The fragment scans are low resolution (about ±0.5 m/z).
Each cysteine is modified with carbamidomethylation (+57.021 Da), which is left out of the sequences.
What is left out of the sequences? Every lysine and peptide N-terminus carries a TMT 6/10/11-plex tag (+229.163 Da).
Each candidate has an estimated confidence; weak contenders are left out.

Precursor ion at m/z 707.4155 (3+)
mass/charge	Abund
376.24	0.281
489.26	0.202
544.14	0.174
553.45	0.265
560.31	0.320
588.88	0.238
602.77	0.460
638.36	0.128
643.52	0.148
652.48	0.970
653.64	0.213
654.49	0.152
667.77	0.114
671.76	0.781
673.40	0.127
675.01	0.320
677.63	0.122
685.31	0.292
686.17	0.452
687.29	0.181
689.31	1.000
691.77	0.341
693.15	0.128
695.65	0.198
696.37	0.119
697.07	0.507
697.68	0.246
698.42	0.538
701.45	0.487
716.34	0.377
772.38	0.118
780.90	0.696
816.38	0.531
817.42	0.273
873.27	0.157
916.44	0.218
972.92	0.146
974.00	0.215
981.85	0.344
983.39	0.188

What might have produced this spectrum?
KCSSPSVVQEAIK
ID confidence: 99%
Competing matches: none

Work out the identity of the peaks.
y1 = 376.24, y2 = 489.26, y3 = 560.31, y4 = 689.31, y6 = 916.44, b6 2+ = 553.45, b7 2+ = 602.77, b8 2+ = 652.48, b9 2+ = 716.34, b10 2+ = 780.90, b12 2+ = 873.27, b8-H2O 2+ or y10 2+ = 643.52, b10-NH3 2+ or b10-H2O 2+ = 772.38, b11 2+ or b3-H2O = 816.38, parent-H2O 3+ = 701.45

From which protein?
UBA domain-containing protein RUP1 (RUP1, Q12242), residues 574 to 586.

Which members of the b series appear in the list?
b6, b7, b8, b9, b10 and b12.